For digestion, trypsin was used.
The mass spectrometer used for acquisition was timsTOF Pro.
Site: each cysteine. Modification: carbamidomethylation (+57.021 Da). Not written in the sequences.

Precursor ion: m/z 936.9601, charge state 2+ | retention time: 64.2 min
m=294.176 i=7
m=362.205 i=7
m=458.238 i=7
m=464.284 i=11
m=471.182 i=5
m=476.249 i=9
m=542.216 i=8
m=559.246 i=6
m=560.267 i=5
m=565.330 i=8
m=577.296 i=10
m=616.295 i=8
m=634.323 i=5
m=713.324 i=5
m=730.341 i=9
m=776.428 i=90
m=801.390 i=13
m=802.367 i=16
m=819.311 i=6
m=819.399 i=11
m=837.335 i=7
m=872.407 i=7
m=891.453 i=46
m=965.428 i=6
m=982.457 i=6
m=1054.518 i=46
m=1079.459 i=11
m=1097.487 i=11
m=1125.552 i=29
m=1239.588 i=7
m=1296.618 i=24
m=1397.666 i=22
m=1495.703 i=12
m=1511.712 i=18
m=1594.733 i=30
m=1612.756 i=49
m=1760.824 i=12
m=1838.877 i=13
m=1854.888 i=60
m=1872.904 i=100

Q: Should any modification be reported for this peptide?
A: None.

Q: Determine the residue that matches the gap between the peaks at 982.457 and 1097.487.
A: The gap equals 115.030 and corresponds to aspartate (D), which has a residue mass of 115.027.

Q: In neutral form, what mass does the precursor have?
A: 1871.906 Da, from (m/z − 1.00728) × 2.

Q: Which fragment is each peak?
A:
464.284 → y4
565.330 → y5
776.428 → y7
891.453 → y8
1054.518 → y9
1125.552 → y10
1239.588 → y11
1296.618 → y12
1397.666 → y13
1511.712 → y14
1612.756 → y15
362.205 → b3
476.249 → b4
577.296 → b5
634.323 → b6
819.399 → b8
982.457 → b9
1097.487 → b10
1594.733 → y15-H2O
458.238 → b4-H2O
560.267 → b5-NH3
801.390 → b8-H2O
802.367 → b8-NH3
965.428 → b9-NH3
1872.904 → prec

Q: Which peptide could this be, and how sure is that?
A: IFTNTGNAYDPNTGIFK - firm, 99%